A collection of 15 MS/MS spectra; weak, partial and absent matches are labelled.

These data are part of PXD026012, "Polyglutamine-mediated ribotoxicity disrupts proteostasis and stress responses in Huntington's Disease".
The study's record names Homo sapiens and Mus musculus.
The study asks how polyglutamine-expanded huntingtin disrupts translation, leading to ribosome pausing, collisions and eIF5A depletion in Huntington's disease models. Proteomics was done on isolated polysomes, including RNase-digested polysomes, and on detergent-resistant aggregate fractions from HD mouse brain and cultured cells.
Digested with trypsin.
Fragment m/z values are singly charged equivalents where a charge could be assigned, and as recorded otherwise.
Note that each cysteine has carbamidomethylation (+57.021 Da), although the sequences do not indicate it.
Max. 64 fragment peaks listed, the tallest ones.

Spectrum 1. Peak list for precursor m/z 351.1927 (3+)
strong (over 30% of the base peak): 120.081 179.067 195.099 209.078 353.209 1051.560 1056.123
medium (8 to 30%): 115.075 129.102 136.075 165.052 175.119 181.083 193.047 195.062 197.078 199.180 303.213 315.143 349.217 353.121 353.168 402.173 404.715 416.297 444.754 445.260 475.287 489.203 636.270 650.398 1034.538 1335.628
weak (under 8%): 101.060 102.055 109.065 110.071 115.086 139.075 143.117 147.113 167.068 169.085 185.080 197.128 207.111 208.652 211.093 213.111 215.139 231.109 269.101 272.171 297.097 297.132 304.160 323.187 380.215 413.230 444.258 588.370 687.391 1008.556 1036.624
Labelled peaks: none made
Assignment: not identified

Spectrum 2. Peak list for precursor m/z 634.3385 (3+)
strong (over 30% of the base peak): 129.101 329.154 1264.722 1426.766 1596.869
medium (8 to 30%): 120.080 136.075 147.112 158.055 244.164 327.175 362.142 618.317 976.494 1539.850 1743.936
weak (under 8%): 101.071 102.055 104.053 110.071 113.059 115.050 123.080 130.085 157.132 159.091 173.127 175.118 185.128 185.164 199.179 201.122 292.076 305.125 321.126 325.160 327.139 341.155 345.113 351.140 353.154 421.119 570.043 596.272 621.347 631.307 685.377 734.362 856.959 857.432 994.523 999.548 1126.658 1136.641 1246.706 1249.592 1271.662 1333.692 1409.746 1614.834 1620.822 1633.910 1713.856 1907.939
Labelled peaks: 175.118: y1 +R; 1126.658: y9; 621.347: y10++ +D; 685.377: y11++ +Q; 1426.766: y12 +G; 1539.850: y13 +I; 1596.869: y14 +G; 1743.936: y15 +F; 158.055: b1 +(+43.01)-N; 305.125: b2 +F; 362.142: b3 +G; 1409.746: y12-NH3; 345.113: b3-NH3; 101.071: immonium Q; 120.080: immonium F
Assignment: (+43.01)-NFGIGQDIQPKRDLTR 85%
Chemical formula: C81H133N27O26
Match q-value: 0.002

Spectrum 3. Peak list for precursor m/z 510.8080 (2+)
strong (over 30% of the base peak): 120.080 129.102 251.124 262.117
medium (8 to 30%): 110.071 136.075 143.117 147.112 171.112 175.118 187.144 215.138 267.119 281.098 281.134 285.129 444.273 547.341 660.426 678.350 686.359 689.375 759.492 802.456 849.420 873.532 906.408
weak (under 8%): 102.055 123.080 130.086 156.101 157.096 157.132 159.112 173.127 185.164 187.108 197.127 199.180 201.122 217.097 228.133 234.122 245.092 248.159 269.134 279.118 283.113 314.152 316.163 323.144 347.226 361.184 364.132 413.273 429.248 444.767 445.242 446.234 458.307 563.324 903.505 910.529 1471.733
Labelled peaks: 147.112: y1 +K; 248.159: y2 +T; 347.226: y3 +V; 547.341: y4 +K(+72.02); 660.426: y5 +L; 759.492: y6 +V; 873.532: y7 +N; 262.117: b2 +FN; 361.184: b3 +V; 129.102: y1-H2O; 130.086: y1-NH3; 245.092: b2-NH3; 234.122: a2; 413.273: VLK(+72.02) internal; 120.080: immonium F
Assignment: FNVLK(+72.02)VTK 75%

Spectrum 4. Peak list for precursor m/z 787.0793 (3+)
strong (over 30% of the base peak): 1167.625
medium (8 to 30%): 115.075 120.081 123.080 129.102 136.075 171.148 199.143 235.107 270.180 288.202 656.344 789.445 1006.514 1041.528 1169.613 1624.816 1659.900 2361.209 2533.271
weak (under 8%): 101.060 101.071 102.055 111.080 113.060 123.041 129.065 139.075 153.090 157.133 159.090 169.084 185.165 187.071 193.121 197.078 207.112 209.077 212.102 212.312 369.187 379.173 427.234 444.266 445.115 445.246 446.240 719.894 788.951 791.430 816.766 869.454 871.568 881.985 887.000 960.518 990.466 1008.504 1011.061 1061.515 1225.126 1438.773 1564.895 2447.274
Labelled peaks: 656.344: y5; 1167.625: y10; 1438.773: y13 +SAL; 719.894: y13++; 1006.514: y19++; 235.107: b2 +YA; 990.466: b10-H2O; 1061.515: b11-H2O; 207.112: a2; 136.075: immonium Y
Assignment: YAICSALAASALPALVMSK(+72.02)GHR 30%

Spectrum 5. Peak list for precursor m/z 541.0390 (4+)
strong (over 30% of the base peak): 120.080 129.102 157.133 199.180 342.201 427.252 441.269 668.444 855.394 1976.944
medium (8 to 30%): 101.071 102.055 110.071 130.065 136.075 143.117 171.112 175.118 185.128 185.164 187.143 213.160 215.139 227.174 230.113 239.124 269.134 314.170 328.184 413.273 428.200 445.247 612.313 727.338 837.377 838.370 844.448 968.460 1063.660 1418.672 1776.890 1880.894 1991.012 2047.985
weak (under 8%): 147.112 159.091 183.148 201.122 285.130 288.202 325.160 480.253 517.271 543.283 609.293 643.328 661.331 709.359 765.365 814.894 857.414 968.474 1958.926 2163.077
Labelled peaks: none made
Assignment: no reliable match

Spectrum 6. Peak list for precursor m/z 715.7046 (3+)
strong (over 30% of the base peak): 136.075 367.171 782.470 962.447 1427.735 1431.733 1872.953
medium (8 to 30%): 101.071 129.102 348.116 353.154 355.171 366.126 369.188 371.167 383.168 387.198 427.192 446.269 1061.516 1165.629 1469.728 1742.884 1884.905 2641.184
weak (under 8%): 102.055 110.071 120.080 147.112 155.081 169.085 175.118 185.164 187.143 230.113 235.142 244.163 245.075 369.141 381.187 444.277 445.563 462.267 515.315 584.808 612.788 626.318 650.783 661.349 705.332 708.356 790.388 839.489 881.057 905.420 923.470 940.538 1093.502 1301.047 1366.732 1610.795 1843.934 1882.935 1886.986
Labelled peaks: 147.112: y1 +K; 444.277: y4 +PTV; 515.315: y5 +A; 782.470: y8 +PGI; 839.489: y9 +G; 940.538: y10 +T; 1742.884: y18; 1843.934: y19 +T; 129.102: y1-H2O; 155.081: b2-H2O; 101.071: immonium Q
Assignment: ATQTGDASKCLATGPGIAPTVK with an M+1 precursor 90%
Chemical formula: C90H154N26O32S
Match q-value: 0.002
Protein: Filamin-B (Flnb, Q80X90)

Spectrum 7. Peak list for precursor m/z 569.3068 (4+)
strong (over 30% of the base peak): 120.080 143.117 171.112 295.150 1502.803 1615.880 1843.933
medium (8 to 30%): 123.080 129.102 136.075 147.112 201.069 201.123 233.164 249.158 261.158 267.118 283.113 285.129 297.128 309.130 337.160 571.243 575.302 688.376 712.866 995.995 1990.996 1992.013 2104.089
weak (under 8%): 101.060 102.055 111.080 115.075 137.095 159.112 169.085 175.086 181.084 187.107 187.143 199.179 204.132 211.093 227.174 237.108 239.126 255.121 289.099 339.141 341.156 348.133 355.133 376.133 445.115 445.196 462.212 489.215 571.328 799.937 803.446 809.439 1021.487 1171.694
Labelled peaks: none made
Assignment: none found

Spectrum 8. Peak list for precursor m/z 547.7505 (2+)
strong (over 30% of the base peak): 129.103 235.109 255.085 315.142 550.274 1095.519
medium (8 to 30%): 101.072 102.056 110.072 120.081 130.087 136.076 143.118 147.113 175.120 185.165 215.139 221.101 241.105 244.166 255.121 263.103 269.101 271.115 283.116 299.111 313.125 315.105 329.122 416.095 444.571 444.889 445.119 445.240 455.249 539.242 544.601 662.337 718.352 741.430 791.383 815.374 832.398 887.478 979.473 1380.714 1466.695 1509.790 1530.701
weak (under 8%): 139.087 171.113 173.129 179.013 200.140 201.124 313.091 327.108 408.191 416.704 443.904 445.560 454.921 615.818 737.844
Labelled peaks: 147.113: y1 +K; 718.352: y5; 832.398: y6 +N; 416.704: y6++; 979.473: y7 +F; 263.103: b2 +DF; 129.103: y1-H2O; 130.087: y1-NH3; 815.374: y6-NH3; 408.191: y6-NH3++; 235.109: a2; 539.242: precursor-NH3++; 120.081: immonium F
Assignment: DFNTNK(+68.03)CK 85%
Chemical formula: C46H71N13O16S
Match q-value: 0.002

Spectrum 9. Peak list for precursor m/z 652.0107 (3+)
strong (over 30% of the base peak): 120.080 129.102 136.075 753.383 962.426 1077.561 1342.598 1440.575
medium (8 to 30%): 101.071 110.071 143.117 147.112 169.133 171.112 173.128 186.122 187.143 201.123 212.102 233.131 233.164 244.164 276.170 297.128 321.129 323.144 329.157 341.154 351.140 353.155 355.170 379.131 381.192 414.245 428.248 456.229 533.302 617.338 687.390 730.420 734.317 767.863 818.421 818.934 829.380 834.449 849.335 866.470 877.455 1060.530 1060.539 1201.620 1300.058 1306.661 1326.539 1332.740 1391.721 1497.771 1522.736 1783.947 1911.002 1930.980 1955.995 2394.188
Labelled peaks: 147.112: y1 +K; 533.302: y5; 753.383: y7 +GY; 866.470: y8 +I; 1077.561: y10 +PN; 818.421: y15++; 617.338: b5; 730.420: b6 +L; 877.455: b7 +M(+15.99); 1201.620: b10 +PNI; 129.102: y1-H2O; 1060.539: y10-NH3; 101.071: immonium Q; 120.080: immonium F; 136.075: immonium Y
Assignment: (+43.01)-FKGQILM(+15.99)PNIGYGSNKK 65%

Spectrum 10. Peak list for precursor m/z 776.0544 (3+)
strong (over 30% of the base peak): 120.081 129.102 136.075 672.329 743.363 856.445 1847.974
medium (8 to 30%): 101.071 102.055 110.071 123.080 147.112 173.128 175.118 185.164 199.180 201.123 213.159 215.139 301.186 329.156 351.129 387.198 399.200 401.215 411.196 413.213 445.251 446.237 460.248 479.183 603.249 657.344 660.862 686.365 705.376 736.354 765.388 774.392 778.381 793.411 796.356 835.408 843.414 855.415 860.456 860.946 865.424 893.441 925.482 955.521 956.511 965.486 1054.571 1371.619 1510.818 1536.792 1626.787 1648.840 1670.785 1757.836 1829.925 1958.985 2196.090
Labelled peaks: 175.118: y1 +R; 460.248: y4 +TSP; 672.329: y6 +PD; 743.363: y7 +A; 856.445: y8 +I; 955.521: y9 +V; 1054.571: y10 +V; 1648.840: y16; 860.456: y17++ +A; 1847.974: y18 +Q; 2196.090: y21 +GYQ; 351.129: b3 +(+43.01)-SGY; 479.183: b4 +Q; 1371.619: b13; 1829.925: y18-H2O; 1958.985: y19-NH3; 185.164: LV-CO internal; 213.159: LV internal; 101.071: immonium Q; 102.055: immonium E; 110.071: immonium H; 136.075: immonium Y
Assignment: (+43.01)-SGYQQAASEHGLVVIAPDTSPR 85%
Chemical formula: C99H156N30O35
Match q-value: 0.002
Protein: S-formylglutathione hydrolase (Esd, Q9R0P3)

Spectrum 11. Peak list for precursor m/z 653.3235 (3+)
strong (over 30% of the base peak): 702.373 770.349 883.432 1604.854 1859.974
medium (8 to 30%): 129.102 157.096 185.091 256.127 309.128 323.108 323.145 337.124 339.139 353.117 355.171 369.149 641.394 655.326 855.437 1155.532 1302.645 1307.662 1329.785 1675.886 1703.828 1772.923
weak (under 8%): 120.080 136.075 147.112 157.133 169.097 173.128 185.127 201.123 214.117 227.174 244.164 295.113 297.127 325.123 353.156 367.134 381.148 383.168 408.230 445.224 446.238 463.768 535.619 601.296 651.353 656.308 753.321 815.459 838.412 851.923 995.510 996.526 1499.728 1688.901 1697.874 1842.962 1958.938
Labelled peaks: 147.112: y1 +K; 244.164: y2 +P; 641.394: y6; 463.768: y9++ +PST; 1307.662: y12 +TLS(+79.97); 851.923: y16++; 185.091: b2 +SP; 256.127: b3 +A; 129.102: y1-H2O; 1604.854: y16-H3PO4; 1675.886: y17-H3PO4; 1772.923: y18-H3PO4; 157.096: a2
Assignment: SPAPSNPTLS(+79.97)PSTPAKTPK 55%; else SPAPSNPT(+79.97)LSPSTPAKTPK 10%; else SPAPS(+79.97)NPTLSPSTPAKTPK 10%
The site of the modification is ambiguous.

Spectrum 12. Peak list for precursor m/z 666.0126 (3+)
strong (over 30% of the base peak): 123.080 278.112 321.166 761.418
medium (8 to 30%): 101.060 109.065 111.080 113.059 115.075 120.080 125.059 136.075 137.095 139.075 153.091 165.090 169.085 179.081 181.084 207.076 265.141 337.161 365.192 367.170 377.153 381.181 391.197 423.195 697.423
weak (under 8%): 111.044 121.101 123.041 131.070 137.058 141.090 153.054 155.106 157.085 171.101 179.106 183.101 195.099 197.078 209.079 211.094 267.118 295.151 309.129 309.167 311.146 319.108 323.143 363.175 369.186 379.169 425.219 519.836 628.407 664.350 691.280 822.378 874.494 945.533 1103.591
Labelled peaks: 381.181: y3 +M(+15.99)SK; 761.418: y7; 874.494: y8 +L; 945.533: y9 +A; 1103.591: y11 +AS; 207.076: b1 +(+43.01)-Y; 278.112: b2 +A; 391.197: b3 +I; 822.378: b7; 109.065: y2-NH3++; 363.175: y3-H2O; 697.423: y7-CH4SO; 691.280: b6-H2O; 179.081: a1; 319.108: CSA internal; 136.075: immonium Y
Assignment: (+43.01)-YAICSALAASALPALVM(+15.99)SK 90%
Chemical formula: C87H146N22O27S2
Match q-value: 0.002

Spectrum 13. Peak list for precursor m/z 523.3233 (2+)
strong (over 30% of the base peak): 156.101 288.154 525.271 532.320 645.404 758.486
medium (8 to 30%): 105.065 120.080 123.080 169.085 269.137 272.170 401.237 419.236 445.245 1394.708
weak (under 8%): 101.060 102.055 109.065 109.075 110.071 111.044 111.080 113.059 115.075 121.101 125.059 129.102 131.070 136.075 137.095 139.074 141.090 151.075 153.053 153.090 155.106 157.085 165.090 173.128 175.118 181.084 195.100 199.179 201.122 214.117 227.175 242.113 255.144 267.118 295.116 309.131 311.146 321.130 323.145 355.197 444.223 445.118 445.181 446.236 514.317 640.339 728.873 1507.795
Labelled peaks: 175.118: y1 +R; 272.170: y2 +P; 419.236: y3 +F; 532.320: y4 +L; 645.404: y5 +I; 758.486: y6 +L; 288.154: b2 +SK(+72.02); 401.237: b3 +L; 514.317: b4 +I; 255.144: y2-NH3; 199.179: LI-CO internal; 227.175: LI internal; 120.080: immonium F
Assignment: SK(+72.02)LILFPR 75%

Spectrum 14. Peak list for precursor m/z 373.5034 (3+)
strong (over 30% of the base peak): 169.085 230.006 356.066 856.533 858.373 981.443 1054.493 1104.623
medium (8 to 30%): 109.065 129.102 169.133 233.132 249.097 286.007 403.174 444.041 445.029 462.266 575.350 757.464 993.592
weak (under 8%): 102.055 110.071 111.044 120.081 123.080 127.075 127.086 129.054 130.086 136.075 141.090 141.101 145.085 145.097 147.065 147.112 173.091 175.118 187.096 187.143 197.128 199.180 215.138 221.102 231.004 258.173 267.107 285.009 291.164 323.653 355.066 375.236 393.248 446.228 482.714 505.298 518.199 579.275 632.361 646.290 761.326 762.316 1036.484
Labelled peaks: none made
Assignment: no confident match

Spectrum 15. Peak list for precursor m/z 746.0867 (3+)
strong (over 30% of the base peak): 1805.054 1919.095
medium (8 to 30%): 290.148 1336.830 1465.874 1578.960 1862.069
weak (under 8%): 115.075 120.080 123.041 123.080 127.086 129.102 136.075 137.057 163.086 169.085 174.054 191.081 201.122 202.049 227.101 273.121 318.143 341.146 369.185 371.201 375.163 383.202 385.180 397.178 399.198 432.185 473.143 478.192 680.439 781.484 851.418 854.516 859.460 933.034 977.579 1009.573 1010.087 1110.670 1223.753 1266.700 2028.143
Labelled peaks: 1110.670: y11; 1223.753: y12 +I; 1336.830: y13 +L; 1465.874: y14 +E; 1578.960: y15 +I; 1805.054: y17 +PE; 1862.069: y18 +G; 1919.095: y19 +G; 318.143: b2 +W(+31.99)V; 375.163: b3 +G; 432.185: b4 +G; 191.081: a1; 290.148: a2; 227.101: PE internal; 341.146: GGPE internal
Assignment: W(+31.99)VGGPEIELIAIATGGRIVPR 90%
Chemical formula: C101H166N28O29
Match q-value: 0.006